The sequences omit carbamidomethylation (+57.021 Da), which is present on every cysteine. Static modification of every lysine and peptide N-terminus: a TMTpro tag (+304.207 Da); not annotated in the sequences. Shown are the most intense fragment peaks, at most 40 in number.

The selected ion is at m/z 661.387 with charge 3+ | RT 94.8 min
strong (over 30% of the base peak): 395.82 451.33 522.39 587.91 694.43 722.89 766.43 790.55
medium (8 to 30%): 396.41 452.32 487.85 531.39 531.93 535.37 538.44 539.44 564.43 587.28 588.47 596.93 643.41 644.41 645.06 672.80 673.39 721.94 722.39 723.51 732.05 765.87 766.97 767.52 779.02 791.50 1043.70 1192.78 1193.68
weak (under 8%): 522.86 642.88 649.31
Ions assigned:
790.55  y4
587.91  b9-H2O(2+)
451.33  y1
766.43  b12(2+)
395.82  y4(2+)
522.39  b8-H2O(2+)
588.47  b3
791.50  y4 M+1
1192.78  b9
531.39  b8(2+)
452.32  y1 M+1
596.93  b9(2+)
564.43  y2
1193.68  b9 M+1
487.85  b7(2+)
Matches:
1) VIASELGSMPELK [0.90]
Modified residues: only the fixed ones
Monoisotopic mass: 1981.1415 Da
Intensity explained: 59%
From protein: Leucine--tRNA ligase, cytoplasmic (LARS1, Q9P2J5)
Protein positions: 971-983

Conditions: Taxon: Homo sapiens. Experimental condition: material: cultured cells; extract: OOPS interface (RNA-bound proteins); mixed conditions: mesothelioma patient-derived cell lines 7T, 8T, 13T and healthy primary control cells. Digested with trypsin. The peptide ions were fragmented by CID; the mass spectrometer was Orbitrap Fusion Lumos. Low-resolution MS/MS; allow 0.5 m/z on fragment masses.